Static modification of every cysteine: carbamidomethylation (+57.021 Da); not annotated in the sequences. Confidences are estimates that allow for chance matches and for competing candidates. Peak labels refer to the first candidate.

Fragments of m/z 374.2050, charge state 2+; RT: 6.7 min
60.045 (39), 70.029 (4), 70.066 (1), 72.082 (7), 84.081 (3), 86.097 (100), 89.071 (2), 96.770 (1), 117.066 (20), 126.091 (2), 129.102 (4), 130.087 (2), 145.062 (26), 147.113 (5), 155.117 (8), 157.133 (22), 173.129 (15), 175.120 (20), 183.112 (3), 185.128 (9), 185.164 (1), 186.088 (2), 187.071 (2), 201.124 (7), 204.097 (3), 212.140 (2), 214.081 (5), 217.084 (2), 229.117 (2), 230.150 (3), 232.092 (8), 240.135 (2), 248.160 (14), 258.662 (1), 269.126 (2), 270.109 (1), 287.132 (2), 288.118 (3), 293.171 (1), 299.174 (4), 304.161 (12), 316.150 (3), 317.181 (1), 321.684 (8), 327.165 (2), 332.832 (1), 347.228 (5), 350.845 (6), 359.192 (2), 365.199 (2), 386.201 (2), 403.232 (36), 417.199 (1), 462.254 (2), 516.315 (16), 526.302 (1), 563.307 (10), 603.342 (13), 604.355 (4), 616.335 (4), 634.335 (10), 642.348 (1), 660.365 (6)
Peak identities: Imm-S 60.05; Imm-L/I 86.10; a2 117.07; b2 145.06; int(SL-CO) 173.13; y1 175.12; int(SL-H2O) 183.11; int(SL) 201.12; a3 204.10; b3-H2O 214.08; int(LD) 229.12; b3 232.09; y4 2+ 258.66; y5-H2O 2+ 293.17; b4-H2O 327.17; prec-H2O 2+ 365.20; y3-NH3 386.20; y3 403.23; y4 516.32; y5 603.34
Best hit: GSSLLDR [tentative]; or GSSILDR [tentative]
Leucine and isoleucine cannot be told apart here.

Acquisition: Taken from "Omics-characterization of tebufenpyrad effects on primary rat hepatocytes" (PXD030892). The sample was sourced from Rattus norvegicus. The study examines how the pesticide and mitochondrial complex I inhibitor tebufenpyrad affects liver cells using proteomics. Primary rat hepatocytes were exposed for 24 hours to tebufenpyrad or a DMSO solvent control in triplicate, and both cell lysates and culture media (secretome) were analysed. Cells lysed in IP lysis buffer; media proteins acetone-precipitated; urea denaturation, TCEP reduction, iodoacetamide alkylation, trypsin digestion, C18 tip desalting; LC-MS/MS on Q Exactive. The protein sample was treated with trypsin for digestion. The instrument in this experiment was Q Exactive.